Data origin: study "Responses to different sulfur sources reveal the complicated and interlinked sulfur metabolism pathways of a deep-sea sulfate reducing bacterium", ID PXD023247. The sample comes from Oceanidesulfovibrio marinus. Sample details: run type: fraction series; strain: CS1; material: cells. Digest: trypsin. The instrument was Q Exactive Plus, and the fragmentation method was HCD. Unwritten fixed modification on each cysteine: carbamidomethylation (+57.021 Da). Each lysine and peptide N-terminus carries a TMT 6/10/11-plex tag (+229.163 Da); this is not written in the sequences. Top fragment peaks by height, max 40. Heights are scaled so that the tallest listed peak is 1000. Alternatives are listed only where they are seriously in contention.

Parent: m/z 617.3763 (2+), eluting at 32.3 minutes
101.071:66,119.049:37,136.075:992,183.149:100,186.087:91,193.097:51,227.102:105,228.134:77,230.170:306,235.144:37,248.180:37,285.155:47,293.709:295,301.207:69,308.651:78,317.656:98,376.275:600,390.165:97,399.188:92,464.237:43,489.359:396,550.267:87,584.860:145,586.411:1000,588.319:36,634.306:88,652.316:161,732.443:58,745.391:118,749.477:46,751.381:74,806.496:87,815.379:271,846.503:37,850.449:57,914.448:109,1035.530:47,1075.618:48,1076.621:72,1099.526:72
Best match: ASLEDLK, probability 98%
Elemental formula: C49[13C]8H98N10[15N]2O17
Calculated mass: 1232.7382 Da
Mass error: -0.1 ppm
Intensity explained: 24%
Bond coverage: 4 of 6
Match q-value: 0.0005
Precursor neutral mass: 1232.738 Da
Explained peaks: 376.275 -> y_1, 489.359 -> y_2, 230.170 -> tag ion, 745.391 -> b_5, 301.207 -> b_1, 846.503 -> y_5